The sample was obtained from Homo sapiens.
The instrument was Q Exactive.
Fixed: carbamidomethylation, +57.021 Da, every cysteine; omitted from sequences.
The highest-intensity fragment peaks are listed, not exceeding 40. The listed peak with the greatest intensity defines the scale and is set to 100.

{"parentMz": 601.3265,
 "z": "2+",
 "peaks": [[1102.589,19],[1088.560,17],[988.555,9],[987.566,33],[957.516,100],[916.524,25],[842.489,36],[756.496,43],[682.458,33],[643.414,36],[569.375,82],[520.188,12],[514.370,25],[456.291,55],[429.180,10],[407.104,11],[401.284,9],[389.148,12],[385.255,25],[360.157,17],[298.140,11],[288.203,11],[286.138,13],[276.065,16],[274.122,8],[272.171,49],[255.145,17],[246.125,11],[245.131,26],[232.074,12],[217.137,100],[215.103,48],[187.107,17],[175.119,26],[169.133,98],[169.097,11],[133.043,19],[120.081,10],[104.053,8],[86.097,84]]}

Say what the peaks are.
[(175.119, "y1"), (272.171, "y2"), (385.255, "y3"), (456.291, "y4"), (569.375, "y5"), (682.458, "y6"), (842.489, "y7"), (957.516, "y8"), (1088.560, "y9"), (245.131, "b2"), (360.157, "b3"), (520.188, "b4"), (255.145, "y2-NH3"), (217.137, "a2"), (246.125, "internal CI-CO"), (274.122, "internal CI"), (276.065, "internal DC"), (389.148, "internal DCI"), (407.104, "internal MDC"), (86.097, "L/I immonium"), (104.053, "M immonium"), (133.043, "C(cam) immonium")]

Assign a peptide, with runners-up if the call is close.
LMDCILALPR (firm)

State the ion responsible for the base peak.
The peak at m/z 217.137 is the ion a2, which here means the first 2 residues (LM), charge 1+, minus CO.